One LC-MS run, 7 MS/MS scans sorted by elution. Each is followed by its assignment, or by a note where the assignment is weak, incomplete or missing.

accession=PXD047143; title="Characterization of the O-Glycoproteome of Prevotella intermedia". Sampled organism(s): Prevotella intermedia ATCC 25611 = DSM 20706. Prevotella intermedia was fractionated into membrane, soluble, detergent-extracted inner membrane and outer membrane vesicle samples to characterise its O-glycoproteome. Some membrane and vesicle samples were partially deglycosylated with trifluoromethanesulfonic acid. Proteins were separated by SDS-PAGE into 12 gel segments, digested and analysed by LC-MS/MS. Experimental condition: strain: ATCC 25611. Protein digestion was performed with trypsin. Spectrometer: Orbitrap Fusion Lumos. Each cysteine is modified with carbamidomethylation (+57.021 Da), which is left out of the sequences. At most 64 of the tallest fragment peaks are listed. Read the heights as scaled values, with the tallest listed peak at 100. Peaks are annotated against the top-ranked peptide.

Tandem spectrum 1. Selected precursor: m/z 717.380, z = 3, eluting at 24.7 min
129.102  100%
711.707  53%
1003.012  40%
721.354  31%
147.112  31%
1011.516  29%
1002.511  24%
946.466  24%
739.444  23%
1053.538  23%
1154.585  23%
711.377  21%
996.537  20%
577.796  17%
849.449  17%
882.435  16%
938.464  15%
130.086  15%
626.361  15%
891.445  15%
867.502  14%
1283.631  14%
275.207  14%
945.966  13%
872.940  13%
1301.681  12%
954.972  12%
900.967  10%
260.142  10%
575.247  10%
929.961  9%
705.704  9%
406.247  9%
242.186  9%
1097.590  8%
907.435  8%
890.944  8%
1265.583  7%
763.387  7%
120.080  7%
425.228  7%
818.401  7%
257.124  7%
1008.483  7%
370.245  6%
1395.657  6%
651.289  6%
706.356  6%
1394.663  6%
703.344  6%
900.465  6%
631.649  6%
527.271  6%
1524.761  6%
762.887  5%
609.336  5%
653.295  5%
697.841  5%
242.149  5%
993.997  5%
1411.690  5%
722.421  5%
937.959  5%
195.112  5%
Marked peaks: y1 +K 147.112; y5 626.361; b7 739.444; b13 1411.690; b13^2+ 706.356; b14 +L 1524.761; b14^2+ 762.887; b18^2+ 1002.511; y1-H2O 129.102; y1-NH3 130.086; y5-NH3 609.336; b7-NH3 722.421; b13-NH3 1394.663; b13-NH3^2+ 697.841; b18-NH3^2+ 993.997; precursor-H2O^3+ 711.377; precursor-NH3^3+ 711.707; immonium F 120.080; b14^2+ isotope 763.387; b18^2+ isotope 1003.012; b13-NH3 isotope 1395.657
Shortlist:
  LVIIGNEFDMAHALKTSYK (possible)

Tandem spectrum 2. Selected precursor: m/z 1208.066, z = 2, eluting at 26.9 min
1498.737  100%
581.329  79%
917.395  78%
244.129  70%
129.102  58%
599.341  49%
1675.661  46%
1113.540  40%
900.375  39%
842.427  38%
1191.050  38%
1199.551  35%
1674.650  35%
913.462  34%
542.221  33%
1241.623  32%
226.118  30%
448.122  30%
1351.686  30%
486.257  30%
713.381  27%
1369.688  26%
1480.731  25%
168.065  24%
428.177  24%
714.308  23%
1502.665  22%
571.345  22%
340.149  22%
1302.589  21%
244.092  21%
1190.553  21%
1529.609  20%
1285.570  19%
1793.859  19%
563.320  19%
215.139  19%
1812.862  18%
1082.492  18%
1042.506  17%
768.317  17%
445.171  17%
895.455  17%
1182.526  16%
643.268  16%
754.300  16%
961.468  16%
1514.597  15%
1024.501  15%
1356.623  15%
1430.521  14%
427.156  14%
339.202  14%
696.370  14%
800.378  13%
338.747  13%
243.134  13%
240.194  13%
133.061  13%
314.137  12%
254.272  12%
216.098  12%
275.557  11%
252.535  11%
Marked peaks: y1 +N 133.061; y9 917.395; y12 +KQE 1302.589; y14 +EA 1502.665; b2 +EL 243.134; b4 +DK 486.257; b5 +L 599.341; b6 +N 713.381; b7 +E 842.427; b8 +A 913.462; b9 +E 1042.506; b10 +A 1113.540; b11 +K 1241.623; b12 +Q 1369.688; b13 +E 1498.737; y9-NH3 900.375; y12-NH3 1285.570; b3-H2O 340.149; b5-H2O 581.329; b8-H2O 895.455; b9-H2O 1024.501; b12-H2O 1351.686; b13-H2O 1480.731; b16-H2O 1793.859; a2 215.139; a5 571.345; precursor-NH3^2+ 1199.551; internal-NT 216.098; internal-NE 244.092; internal-DK 244.129; internal-PTD 314.137; internal-PTDN 428.177; internal-TDNN 445.171; internal-PTDNN 542.221; internal-PTDNNT 643.268
Shortlist:
  ELDKLNEAEAKQEPTDNNTAAN (confident)

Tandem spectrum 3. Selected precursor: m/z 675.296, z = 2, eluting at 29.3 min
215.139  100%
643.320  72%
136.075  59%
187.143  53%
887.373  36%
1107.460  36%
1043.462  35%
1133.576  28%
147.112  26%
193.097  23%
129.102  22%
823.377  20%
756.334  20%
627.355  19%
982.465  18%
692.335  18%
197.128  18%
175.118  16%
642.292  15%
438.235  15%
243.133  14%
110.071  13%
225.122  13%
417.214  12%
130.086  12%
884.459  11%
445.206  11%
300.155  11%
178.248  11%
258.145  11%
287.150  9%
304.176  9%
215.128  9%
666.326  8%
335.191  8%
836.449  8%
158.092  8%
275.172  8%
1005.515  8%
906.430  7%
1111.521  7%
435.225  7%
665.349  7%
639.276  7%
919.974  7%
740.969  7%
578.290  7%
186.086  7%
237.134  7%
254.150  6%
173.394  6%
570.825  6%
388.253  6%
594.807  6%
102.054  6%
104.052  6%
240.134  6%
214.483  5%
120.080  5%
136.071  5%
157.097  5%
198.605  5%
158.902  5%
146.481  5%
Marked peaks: y1 +K 147.112; y2 +Q 275.172; y3 +Y 438.235; y5 +GM[Oxidation] 642.292; y6 +N 756.334; y7 +M 887.373; y9 +GY 1107.460; b2 +EI 243.133; b3 +G 300.155; y1-H2O 129.102; y1-NH3 130.086; y2-NH3 258.145; y5-CH4SO 578.290; y6-CH4SO 692.335; y7-CH4SO 823.377; y9-CH4SO 1043.462; b2-H2O 225.122; b4-H2O 445.206; a1 102.054; a2 215.139; immonium M 104.052; immonium Y 136.075
Shortlist:
  EIGYMNGM[Oxidation]YQK (confident)

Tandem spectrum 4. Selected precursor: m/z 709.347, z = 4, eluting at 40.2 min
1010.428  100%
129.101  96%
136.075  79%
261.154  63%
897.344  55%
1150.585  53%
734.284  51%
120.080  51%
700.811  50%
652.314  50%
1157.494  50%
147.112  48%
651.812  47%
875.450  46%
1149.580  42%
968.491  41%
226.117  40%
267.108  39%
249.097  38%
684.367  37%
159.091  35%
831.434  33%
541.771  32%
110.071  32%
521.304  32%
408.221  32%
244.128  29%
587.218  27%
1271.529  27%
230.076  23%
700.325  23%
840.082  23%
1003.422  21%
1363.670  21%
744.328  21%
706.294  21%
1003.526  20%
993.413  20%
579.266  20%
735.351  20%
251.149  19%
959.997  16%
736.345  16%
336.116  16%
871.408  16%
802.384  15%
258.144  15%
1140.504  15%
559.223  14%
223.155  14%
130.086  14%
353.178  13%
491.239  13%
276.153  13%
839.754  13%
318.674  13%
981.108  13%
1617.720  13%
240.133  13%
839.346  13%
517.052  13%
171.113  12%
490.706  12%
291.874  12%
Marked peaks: y1 +K 147.112; y2 +E 276.153; y6 735.351; y8^2+ +FV 491.239; y12 1363.670; y18^2+ 959.997; y19^2+ +S 1003.526; b2 +ND 230.076; b15^2+ 736.345; y1-H2O 129.101; y1-NH3 130.086; y2-H2O 258.144; immonium F 120.080
Shortlist:
  NDAQGDEVSGITGVKPGDIFVSEKDEK (probable)
Likely co-fragmented peptide: DGYNHFYLFNK, 2+, precursor 709.33. Ions: y2 261.154; b3 336.116; y3 408.221; y4 521.304; b5 587.218; y5 684.367; b6 734.284; y6 831.434; b7 897.344; y7 968.491; b8 1010.428; b9 1157.494

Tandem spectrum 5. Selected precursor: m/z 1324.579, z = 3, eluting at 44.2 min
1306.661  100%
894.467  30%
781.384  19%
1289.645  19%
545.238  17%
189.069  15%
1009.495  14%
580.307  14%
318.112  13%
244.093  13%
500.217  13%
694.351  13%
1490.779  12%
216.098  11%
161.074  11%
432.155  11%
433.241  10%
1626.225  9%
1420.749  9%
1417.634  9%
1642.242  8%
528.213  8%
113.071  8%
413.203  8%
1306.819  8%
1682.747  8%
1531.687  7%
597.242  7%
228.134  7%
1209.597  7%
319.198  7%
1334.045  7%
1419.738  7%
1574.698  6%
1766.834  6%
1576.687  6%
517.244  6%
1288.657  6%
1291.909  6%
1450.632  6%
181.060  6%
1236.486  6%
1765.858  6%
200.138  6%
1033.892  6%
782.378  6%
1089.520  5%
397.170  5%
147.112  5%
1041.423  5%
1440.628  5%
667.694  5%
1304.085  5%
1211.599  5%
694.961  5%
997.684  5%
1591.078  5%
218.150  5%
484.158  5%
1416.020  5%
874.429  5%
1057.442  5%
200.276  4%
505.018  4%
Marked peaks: y1 +K 147.112; y2 +A 218.150; y3 +T 319.198; y4 +N 433.241; y5 +F 580.307; y6 +N 694.351; y7 +S 781.384; y8 +L 894.467; y9 +D 1009.495; y12 +PSI 1306.661; y13 +L 1419.738; y14 +A 1490.779; b2 +GM 189.069; b3 +E 318.112; b4 +N 432.155; b5 +L 545.238; y2-H2O 200.138; y12-H2O 1288.657; y12-NH3 1289.645; y25-NH3^2+ 1440.628; b5-NH3 528.213; a2 161.074; a5 517.244; internal-NT 216.098; internal-NL 228.134; internal-EN 244.093; internal-PSID 413.203; internal-HCDA 484.158; y13 isotope 1420.749
Shortlist:
  GMENLNTSEVTNM[Oxidation]SHM[Oxidation]FNHCDALPSIDLSNFNTAK (confident)

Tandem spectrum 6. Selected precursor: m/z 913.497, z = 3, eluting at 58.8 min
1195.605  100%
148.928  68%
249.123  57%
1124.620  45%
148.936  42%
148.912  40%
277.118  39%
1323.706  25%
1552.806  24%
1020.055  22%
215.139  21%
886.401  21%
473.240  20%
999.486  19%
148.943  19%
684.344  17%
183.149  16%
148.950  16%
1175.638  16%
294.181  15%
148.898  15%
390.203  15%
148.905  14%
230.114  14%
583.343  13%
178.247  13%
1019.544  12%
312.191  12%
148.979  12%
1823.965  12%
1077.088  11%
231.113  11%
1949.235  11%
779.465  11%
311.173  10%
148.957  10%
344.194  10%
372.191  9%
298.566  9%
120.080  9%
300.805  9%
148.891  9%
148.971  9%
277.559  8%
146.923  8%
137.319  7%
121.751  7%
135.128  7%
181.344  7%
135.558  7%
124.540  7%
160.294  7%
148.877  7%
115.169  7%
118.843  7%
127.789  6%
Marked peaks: y5 684.344; y7 +SD 886.401; y8 +I 999.486; y10 +PV 1195.605; y11 +K 1323.706; y13 +TQ 1552.806; y16 +SAL 1823.965; y18^2+ +TL 1019.544; y20^2+ +PI 1124.620; b2 +EF 277.118; b3 +I 390.203; b3-H2O 372.191; b4-H2O 473.240; a2 249.123; internal-IT 215.139; internal-TQ 230.114; internal-ITP-H2O 294.181; internal-ITP 312.191; internal-PITLSA 583.343; immonium F 120.080
Shortlist:
  EFITPITLSALTQKPVISDFFSQR (probable)

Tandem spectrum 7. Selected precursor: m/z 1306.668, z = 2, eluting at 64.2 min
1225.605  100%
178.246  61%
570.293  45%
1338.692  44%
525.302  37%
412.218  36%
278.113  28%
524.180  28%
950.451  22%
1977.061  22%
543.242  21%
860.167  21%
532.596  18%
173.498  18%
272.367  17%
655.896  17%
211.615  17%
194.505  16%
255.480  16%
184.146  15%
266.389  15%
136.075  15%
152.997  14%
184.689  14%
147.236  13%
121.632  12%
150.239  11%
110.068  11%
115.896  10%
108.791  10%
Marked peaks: y4 570.293; y11 1225.605; y12 +L 1338.692; b2 +YN 278.113; b4 +MD 524.180; internal-PTNV 412.218; internal-PTNVL 525.302; internal-PTDSAA 543.242; immonium Y 136.075
Shortlist:
  YNMDIPTNVLILPTDSAAIFFEK (possible)